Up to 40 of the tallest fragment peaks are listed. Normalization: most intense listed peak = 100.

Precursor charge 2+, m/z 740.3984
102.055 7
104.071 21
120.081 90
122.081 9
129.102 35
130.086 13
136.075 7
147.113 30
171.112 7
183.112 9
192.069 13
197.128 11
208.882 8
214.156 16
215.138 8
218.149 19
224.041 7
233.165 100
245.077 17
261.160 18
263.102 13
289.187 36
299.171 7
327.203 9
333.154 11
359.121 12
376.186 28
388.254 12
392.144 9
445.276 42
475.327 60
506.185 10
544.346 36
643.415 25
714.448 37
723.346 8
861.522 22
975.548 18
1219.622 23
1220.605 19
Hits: {"IFDENFAVVGVAAK": "firm"}
Mods: none; Chemical formula: C69H106N16O20; Calculated mass: 1478.7769 Da; Mass error: +3.6 ppm; Explained intensity: 78%; Backbone bonds with an ion: 12 of 13; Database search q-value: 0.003; Source protein: Large ribosomal subunit protein bL25 (rplY, A0A2Z6AW43); Residues: 170-183; Species: Desulfovibrio ferrophilus; Observed mass: 1478.782 Da; Residues whose order the peaks leave open: I1-F2
Interpreted peaks: 147.113: y1+; 218.149: y2+; 289.187: y3+; 388.254: y4+; 445.276: y5+; 544.346: y6+; 643.415: y7+; 714.448: y8+; 861.522: y9+; 975.548: y10+; 1219.622: y12+; 261.160: b2+; 376.186: b3+; 129.102: y1-H2O+; 130.086: y1-NH3+; 233.165: a2+; 171.112: int AV; 245.077: int DE; 263.102: int FD; 299.171: int GVAA; 327.203: int AVVG; 333.154: int NFA; 359.121: int DEN; 392.144: int FDE; 506.185: int FDEN; 102.055: imm. E; 120.081: imm. F

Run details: organism=Desulfovibrio ferrophilus. The study looks for proteins that may take part in cathodic electron uptake by the iron-corroding sulfate reducer Desulfovibrio ferrophilus IS5. Whole-cell proteomes were profiled. Conditions of this sample: strain: IS5; material: whole cells. The protease here was trypsin. Spectra were acquired on Q Exactive HF.